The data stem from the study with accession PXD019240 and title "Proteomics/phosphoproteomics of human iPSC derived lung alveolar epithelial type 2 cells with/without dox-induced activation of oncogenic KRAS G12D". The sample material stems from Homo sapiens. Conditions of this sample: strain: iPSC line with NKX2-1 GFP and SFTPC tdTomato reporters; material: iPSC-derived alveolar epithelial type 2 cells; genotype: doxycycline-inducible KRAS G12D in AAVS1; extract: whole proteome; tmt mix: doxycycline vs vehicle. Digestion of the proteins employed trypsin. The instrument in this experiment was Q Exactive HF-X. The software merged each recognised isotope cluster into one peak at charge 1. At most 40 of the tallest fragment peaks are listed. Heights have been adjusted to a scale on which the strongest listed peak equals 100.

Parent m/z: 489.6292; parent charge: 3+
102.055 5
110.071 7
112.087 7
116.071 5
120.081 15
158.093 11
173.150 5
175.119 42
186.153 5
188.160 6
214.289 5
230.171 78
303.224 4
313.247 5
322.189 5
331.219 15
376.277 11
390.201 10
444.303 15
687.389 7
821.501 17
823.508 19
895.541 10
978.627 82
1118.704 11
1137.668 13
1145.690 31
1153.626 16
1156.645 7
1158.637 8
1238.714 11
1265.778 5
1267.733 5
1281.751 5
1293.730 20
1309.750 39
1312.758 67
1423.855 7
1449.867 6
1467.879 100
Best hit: (tmt)-TLENTK(tmt)FR
ID confidence: 99%
Modified residues: a TMT 6/10/11-plex tag on the N-terminus and a TMT 6/10/11-plex tag on K6
Chemical formula: C60[13C]8H113N15[15N]2O18
Monoisotopic mass: 1465.8659 Da
Bonds covered: 5 of 7
Protein: Selenocysteine-specific elongation factor (EEFSEC, P57772)
Measured neutral mass: 1465.866 Da
Order taken from the database: E3-N4, T5-K6
Annotated peaks: E immonium = 102.06; R-NH3 immonium = 112.09; F immonium = 120.08; y_1-NH3+ = 158.09; y_1+ = 175.12; intact tag = 230.17; a_1+ = 303.22; y_2+ = 322.19; b_1+ = 331.22; b_2+ = 444.30; b_4+ = 687.39; b_6+ = 1145.69